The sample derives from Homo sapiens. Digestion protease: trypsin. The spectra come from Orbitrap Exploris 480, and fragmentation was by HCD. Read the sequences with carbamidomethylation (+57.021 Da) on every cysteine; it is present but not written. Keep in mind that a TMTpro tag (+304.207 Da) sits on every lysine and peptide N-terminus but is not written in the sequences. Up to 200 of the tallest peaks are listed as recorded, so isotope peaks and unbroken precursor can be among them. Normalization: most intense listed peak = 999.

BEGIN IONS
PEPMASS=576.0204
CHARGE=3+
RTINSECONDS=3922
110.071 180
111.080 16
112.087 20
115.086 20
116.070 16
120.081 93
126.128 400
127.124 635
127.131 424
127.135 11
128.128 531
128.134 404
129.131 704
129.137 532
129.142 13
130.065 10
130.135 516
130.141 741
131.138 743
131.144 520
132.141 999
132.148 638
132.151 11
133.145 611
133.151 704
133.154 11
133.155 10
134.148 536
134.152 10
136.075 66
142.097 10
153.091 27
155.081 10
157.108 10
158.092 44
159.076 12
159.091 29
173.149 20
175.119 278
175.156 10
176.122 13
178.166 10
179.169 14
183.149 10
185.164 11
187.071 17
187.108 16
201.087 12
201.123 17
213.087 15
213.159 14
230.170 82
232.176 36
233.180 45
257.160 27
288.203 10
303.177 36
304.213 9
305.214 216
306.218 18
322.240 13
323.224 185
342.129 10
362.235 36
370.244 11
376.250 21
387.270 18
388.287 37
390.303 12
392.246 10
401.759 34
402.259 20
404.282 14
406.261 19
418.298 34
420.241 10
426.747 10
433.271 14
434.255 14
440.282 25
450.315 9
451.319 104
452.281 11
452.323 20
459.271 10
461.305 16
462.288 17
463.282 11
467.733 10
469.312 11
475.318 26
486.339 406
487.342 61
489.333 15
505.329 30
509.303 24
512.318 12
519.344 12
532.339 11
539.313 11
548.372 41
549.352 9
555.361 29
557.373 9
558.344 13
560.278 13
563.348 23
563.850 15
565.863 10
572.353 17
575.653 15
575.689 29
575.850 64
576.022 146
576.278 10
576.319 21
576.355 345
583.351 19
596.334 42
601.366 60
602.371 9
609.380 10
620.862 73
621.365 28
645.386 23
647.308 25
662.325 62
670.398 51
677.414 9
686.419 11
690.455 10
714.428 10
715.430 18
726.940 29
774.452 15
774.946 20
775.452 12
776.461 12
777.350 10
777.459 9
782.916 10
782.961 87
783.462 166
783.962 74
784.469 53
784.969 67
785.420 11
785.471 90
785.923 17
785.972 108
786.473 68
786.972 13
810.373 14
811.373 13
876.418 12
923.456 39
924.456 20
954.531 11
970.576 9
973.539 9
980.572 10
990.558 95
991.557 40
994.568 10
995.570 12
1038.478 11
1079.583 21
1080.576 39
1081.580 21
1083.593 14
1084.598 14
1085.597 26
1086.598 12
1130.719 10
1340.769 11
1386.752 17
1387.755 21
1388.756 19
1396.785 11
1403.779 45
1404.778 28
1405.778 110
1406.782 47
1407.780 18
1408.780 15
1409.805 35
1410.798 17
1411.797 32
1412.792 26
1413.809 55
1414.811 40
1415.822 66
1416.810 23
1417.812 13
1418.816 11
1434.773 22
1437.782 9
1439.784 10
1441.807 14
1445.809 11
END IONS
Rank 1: GFSPKDVLVR [0.99]
PTMs: only the fixed ones | Formula: C67[13C]14H134N16[15N]4O20 | Precursor mass error: -2.4 ppm | Matched intensity: 73% | Backbone bonds with an ion: 8 of 9 | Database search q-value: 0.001 | Measured neutral mass: 1725.039 Da | Stretches of unproven order: P4-K5
Fragment matches:
112.087,imm. R-NH3
120.081,imm. F
126.128,tag reporter
127.124,tag reporter
127.131,tag reporter
127.135,tag reporter
128.128,tag reporter
128.134,tag reporter
129.131,tag reporter
129.137,tag reporter
129.142,tag reporter
130.135,tag reporter
130.141,tag reporter
131.138,tag reporter
131.144,tag reporter
132.141,tag reporter
132.148,tag reporter
132.151,tag reporter
133.145,tag reporter
133.151,tag reporter
133.154,tag reporter
133.155,tag reporter
134.148,tag reporter
134.152,tag reporter
157.108,y1-H2O
158.092,y1-NH3
175.119,y1
176.122,y1+i
257.160,y2-NH3
305.214,cleaved tag
306.218,cleaved tag+i
362.235,b1
370.244,y3-NH3
387.270,y3
469.312,y4-NH3
486.339,y4
487.342,y4+i
509.303,b2
563.348,b5^2
563.850,b5^2+i
565.863,y7^2
576.022,p^3
583.351,y5-H2O
596.334,b3
601.366,y5
602.371,y5+i
609.380,y8^2
620.862,b6^2
621.365,b6^2+i
645.386,int. PKD
670.398,b7^2
726.940,b8^2
1130.719,y7